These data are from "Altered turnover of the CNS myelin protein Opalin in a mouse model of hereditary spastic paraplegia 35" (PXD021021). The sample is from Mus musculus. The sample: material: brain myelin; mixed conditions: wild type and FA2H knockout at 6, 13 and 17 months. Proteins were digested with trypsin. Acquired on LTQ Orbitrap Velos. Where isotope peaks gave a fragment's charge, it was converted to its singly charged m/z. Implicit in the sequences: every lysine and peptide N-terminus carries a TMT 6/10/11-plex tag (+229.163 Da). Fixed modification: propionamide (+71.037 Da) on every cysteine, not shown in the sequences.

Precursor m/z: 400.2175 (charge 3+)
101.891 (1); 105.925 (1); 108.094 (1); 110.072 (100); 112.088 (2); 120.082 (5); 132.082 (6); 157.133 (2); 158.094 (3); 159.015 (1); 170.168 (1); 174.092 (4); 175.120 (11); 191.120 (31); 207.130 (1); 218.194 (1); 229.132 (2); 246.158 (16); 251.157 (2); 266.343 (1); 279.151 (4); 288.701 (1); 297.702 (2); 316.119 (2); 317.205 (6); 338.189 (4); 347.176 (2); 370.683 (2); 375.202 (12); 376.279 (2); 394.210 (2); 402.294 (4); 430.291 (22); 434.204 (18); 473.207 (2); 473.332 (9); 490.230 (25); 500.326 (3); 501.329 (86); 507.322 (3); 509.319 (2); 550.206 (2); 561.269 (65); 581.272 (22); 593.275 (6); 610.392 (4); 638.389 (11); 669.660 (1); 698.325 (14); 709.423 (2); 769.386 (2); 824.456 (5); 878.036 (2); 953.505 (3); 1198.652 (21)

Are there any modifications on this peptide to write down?
No reportable modification.

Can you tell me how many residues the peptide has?
Residues: 9.

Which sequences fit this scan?
SLAHADEAR, secure

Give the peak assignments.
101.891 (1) none; 105.925 (1) none; 108.094 (1) none; 110.072 (100) immonium H; 112.088 (2) immonium R-17; 120.082 (5) none; 132.082 (6) none; 157.133 (2) none; 158.094 (3) y1-17; 159.015 (1) none; 170.168 (1) none; 174.092 (4) none; 175.120 (11) y1; 191.120 (31) none; 207.130 (1) none; 218.194 (1) none; 229.132 (2) y2-17; 246.158 (16) y2; 251.157 (2) none; 266.343 (1) none; 279.151 (4) none; 288.701 (1) none; 297.702 (2) none; 316.119 (2) int. ADE; 317.205 (6) b1; 338.189 (4) none; 347.176 (2) none; 370.683 (2) none; 375.202 (12) y3; 376.279 (2) none; 394.210 (2) none; 402.294 (4) a2; 430.291 (22) b2; 434.204 (18) none; 473.207 (2) y4-17; 473.332 (9) a3; 490.230 (25) y4; 500.326 (3) none; 501.329 (86) b3; 507.322 (3) none; 509.319 (2) none; 550.206 (2) none; 561.269 (65) y5; 581.272 (22) none; 593.275 (6) none; 610.392 (4) a4; 638.389 (11) b4; 669.660 (1) none; 698.325 (14) y6; 709.423 (2) b5; 769.386 (2) none; 824.456 (5) b6; 878.036 (2) none; 953.505 (3) b7; 1198.652 (21) precursor

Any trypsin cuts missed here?
No site was missed.

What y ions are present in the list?
y1, y2, y3, y4, y5 and y6.

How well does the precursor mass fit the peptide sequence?
The theoretical m/z is 400.2174, which gives an error of +0.2 ppm.